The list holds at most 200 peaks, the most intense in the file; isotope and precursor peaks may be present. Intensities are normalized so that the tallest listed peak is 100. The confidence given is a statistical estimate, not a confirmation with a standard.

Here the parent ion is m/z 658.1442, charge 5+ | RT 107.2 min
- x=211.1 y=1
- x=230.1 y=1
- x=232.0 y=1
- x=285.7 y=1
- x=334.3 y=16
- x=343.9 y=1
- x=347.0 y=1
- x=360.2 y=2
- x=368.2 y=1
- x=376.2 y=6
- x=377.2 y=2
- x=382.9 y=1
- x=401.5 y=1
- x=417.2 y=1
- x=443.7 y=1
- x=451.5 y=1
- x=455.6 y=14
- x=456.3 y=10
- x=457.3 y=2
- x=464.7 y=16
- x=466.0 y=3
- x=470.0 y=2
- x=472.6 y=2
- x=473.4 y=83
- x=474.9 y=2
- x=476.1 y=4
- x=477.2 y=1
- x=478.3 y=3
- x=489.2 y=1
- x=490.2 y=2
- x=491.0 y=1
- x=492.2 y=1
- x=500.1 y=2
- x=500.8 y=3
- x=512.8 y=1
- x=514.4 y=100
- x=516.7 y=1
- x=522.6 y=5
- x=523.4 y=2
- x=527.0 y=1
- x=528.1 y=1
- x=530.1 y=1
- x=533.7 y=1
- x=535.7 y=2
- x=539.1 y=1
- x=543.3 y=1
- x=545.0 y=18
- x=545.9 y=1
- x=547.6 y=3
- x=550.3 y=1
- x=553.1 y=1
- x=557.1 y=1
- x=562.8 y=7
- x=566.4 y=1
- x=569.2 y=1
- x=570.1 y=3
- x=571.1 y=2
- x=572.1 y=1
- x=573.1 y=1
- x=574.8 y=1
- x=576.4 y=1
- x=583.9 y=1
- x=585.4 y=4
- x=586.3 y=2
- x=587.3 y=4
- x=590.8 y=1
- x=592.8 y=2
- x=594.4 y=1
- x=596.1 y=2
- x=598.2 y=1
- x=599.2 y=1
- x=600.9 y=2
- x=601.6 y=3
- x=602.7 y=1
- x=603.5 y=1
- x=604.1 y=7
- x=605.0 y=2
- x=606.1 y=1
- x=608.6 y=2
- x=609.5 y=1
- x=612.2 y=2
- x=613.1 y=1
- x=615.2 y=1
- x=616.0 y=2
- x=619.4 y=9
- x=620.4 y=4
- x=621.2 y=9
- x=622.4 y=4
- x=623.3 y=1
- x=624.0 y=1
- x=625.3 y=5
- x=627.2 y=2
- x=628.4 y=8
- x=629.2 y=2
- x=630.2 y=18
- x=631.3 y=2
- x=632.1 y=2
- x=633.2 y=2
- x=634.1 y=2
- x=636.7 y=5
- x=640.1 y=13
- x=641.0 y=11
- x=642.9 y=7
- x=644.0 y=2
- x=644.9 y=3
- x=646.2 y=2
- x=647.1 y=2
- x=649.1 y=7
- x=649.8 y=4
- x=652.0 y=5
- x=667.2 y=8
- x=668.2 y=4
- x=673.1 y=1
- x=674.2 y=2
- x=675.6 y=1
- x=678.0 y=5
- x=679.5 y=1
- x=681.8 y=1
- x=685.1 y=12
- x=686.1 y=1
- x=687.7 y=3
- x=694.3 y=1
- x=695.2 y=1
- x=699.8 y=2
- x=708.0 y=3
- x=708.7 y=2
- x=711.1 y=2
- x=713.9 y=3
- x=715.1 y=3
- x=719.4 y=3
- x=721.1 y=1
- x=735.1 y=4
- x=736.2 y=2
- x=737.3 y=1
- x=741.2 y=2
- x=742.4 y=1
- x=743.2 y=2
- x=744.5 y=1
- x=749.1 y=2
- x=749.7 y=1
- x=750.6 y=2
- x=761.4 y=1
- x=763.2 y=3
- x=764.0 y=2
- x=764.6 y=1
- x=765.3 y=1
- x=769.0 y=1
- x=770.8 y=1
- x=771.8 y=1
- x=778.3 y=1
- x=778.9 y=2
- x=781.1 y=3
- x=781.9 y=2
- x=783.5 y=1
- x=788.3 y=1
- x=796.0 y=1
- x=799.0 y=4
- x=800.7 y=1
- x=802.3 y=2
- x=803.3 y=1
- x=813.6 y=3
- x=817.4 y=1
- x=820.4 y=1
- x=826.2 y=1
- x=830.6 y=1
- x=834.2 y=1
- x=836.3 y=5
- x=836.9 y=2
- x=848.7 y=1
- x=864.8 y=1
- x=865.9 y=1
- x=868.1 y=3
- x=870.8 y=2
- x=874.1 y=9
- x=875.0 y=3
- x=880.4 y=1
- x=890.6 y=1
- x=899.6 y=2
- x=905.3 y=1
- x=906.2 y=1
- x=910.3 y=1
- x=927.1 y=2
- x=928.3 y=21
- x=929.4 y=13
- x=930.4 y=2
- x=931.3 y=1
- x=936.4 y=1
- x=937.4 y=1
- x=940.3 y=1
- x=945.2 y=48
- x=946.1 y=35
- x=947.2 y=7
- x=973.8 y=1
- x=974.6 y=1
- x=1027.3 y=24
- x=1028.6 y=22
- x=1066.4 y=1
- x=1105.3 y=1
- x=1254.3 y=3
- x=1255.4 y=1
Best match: (+229.16)-TFPVQEYFLEDC(+57.02)IQMTQFIPPPK(+229.16), 0.90
Formula: C148[13C]8H234N30[15N]2O41S2
Calculated monoisotopic mass: 3285.6860 Da
Precursor mass error: -0.4 ppm
Backbone bonds with an ion: 5 of 22
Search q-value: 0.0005
Organism: Mus musculus
Neutral mass: 3285.685 Da
Stretches of unproven order: T1-F2, P3-Q17, F18-I19
Labelled peaks: 376.2 -> y1, 473.4 -> y2, 667.2 -> y4, 334.3 -> y4^2, 464.7 -> y6^2, 478.3 -> b2, 456.3 -> y2-17, 377.2 -> y1+i, 457.3 -> y2-17+i, 668.2 -> y4+i

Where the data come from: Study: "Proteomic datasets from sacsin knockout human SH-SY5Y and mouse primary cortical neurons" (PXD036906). Sample species: Mus musculus. The sample was digested using trypsin. Precursor fragmentation: CID. Low-resolution MS/MS; allow 0.5 m/z on fragment masses.